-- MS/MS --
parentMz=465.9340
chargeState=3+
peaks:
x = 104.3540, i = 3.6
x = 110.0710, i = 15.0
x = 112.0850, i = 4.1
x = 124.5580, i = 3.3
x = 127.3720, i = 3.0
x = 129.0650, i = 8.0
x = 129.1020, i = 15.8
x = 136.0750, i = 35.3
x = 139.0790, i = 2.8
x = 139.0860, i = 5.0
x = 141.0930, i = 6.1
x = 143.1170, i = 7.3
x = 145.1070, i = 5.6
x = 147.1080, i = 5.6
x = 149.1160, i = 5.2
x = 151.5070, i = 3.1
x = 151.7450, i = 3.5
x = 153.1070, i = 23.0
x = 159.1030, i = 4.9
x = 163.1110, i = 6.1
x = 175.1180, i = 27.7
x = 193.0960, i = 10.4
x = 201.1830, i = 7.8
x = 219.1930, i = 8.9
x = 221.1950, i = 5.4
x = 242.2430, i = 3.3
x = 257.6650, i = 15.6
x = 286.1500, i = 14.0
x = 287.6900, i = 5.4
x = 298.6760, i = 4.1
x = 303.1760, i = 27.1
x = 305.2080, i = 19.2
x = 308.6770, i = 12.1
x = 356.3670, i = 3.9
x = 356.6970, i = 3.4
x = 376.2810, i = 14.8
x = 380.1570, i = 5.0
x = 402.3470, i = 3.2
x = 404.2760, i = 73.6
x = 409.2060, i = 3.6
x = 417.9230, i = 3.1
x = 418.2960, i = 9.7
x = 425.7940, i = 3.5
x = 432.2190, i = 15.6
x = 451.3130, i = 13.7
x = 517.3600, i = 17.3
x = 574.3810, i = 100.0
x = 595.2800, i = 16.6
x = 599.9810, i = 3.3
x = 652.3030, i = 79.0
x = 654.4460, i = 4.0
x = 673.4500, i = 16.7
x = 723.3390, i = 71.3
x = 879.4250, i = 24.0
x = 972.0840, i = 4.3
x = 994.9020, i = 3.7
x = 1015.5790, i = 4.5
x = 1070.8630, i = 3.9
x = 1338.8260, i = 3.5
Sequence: [iTRAQ8plex]-VLGVAGYEQR
Match probability: 99%
Formula: C55[13C]7H102N17[15N]O18; Theoretical neutral mass: 1394.7825 Da; Mass error: -1.6 ppm; Intensity explained: 65%; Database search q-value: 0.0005; Protein: Uncharacterized protein (PTTT1_LOCUS29777, A0A8J9TPZ3); Protein positions: 185-194; Organism: Phaeodactylum tricornutum
Peak identities:
175.1180 → y1 +R
303.1760 → y2 +Q
432.2190 → y3 +E
595.2800 → y4 +Y
652.3030 → y5 +G
723.3390 → y6 +A
879.4250 → y8 +GV
404.2760 → b1 +[iTRAQ8plex]-V
517.3600 → b2 +L
574.3810 → b3 +G
673.4500 → b4 +V
286.1500 → y2-NH3
376.2810 → a1
129.0650 → internal AG
112.0850 → imm(R-NH3)
136.0750 → imm(Y)

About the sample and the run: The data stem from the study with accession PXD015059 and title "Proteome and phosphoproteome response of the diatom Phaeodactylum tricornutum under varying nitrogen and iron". Source species: Phaeodactylum tricornutum. Conditions of this sample: material: cells. Protein digestion was performed with trypsin. MS/MS acquired on LTQ Orbitrap Velos.